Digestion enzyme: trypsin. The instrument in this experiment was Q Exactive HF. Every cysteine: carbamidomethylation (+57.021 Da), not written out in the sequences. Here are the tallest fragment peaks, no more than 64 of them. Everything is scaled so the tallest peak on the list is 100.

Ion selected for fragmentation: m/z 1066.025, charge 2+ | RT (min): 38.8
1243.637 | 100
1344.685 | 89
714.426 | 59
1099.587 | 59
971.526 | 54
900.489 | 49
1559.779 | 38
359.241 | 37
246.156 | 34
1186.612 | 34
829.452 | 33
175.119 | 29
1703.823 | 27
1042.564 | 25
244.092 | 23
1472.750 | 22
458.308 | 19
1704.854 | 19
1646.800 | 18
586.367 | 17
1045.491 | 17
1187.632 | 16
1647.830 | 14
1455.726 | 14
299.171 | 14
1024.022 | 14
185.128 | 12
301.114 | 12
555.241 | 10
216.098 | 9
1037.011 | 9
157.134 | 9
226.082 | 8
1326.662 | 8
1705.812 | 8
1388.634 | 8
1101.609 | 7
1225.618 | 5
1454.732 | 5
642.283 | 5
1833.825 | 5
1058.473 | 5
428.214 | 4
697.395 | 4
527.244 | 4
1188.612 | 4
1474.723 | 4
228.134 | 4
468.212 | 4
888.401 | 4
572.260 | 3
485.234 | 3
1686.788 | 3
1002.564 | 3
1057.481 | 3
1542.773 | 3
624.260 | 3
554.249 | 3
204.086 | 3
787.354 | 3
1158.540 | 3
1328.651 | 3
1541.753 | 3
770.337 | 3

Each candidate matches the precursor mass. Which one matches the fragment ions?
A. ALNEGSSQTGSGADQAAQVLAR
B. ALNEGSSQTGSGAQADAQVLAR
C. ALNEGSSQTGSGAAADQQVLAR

The answer is C.

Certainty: near certain, 99%
Peak annotations: 157.13 a2; 175.12 y1; 185.13 b2; 216.10 int. SQ; 226.08 int. NE-H2O; 228.13 int. LN; 244.09 int. NE; 246.16 y2; 299.17 b3; 301.11 int. NEG; 359.24 y3; 428.21 b4; 458.31 y4; 468.21 b5-NH3; 485.23 b5; 555.24 b6-NH3; 586.37 y5; 697.40 y6-NH3; 714.43 y6; 770.34 b8-NH3; 787.35 b8; 829.45 y7; 888.40 b9; 900.49 y8; 971.53 y9; 1042.56 y10; 1099.59 y11; 1186.61 y12; 1225.62 y13-H2O; 1243.64 y13; 1344.69 y14; 1454.73 y15-H2O; 1455.73 y15-NH3; 1472.75 y15; 1541.75 y16-H2O; 1559.78 y16; 1646.80 y17; 1686.79 y18-NH3; 1703.82 y18